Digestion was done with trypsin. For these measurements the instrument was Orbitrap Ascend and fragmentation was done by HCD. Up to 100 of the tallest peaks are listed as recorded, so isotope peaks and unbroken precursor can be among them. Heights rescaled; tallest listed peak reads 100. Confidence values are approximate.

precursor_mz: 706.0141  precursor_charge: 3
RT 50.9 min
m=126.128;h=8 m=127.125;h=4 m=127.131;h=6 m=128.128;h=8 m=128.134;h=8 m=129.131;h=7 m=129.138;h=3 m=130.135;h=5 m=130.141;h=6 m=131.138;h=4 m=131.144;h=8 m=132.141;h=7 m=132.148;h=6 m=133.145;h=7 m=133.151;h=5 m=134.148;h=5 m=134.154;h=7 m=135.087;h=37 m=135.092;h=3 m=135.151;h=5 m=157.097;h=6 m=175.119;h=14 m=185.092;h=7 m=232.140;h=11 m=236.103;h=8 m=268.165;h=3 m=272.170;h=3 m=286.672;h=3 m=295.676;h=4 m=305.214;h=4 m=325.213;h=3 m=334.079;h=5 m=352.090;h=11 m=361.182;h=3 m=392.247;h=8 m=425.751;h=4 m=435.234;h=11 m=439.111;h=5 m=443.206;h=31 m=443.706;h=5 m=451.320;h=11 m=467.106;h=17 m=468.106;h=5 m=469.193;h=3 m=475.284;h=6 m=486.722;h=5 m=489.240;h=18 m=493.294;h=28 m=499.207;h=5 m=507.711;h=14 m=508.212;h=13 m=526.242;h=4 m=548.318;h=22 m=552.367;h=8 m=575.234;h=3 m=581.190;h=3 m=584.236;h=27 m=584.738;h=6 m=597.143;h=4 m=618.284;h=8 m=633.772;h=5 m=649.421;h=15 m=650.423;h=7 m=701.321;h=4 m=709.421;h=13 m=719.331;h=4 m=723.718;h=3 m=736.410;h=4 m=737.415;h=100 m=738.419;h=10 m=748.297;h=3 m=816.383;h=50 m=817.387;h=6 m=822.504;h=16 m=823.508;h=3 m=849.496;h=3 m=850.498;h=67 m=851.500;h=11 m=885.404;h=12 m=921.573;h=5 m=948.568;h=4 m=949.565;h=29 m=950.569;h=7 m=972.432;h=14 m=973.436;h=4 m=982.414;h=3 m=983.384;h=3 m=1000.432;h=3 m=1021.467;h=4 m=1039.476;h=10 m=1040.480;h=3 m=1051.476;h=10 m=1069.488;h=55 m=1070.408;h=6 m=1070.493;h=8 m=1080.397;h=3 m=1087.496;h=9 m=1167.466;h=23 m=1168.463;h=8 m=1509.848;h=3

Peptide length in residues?
The peptide is 16 residues long.

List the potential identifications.
[+304.2071]-STPFIVPSS[+79.9663]PTEQEGR
How sure: 99%

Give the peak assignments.
175.119 y1 | 232.140 y2 | 361.182 y3 | 489.240 y4 | 618.284 y5 | 719.331 y6 | 816.383 y7 | 983.384 y8 | 1070.408 y9 | 1167.466 y10 | 584.236 y10^2 | 633.772 y11^2 | 392.247 b1 | 493.294 b2 | 737.415 b4 | 850.498 b5 | 949.565 b6 | 701.321 y6-18 | 885.404 y8-98 | 443.206 y8-98^2 | 972.432 y9-98 | 486.722 y9-98^2 | 1069.488 y10-98 | 575.234 y10-18^2 | 475.284 b2-18 | 709.421 a4 | 822.504 a5 | 921.573 a6 | 157.097 internal PS-28 | 185.092 internal PS | 334.079 internal PSS[+79.9663]-18 | 352.090 internal PSS[+79.9663] | 305.214 tag ion | 126.128 reporter ion | 127.125 reporter ion | 127.131 reporter ion | 128.128 reporter ion | 128.134 reporter ion | 129.131 reporter ion | 129.138 reporter ion | 130.135 reporter ion | 130.141 reporter ion | 131.138 reporter ion | 131.144 reporter ion | 132.141 reporter ion | 132.148 reporter ion | 133.145 reporter ion | 133.151 reporter ion | 134.148 reporter ion | 134.154 reporter ion | 135.151 reporter ion | 443.706 y8-98^2+i | 584.738 y10^2+i | 738.419 b4+i | 817.387 y7+i | 823.508 a5+i | 851.500 b5+i | 950.569 b6+i | 973.436 y9-98+i | 1070.493 y10-98+i | 1168.463 y10+i

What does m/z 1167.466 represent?
The annotation at m/z 1167.466 is y10, which stands for the last 10 residues (PSSPTEQEGR), charge 1+.

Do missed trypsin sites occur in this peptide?
No.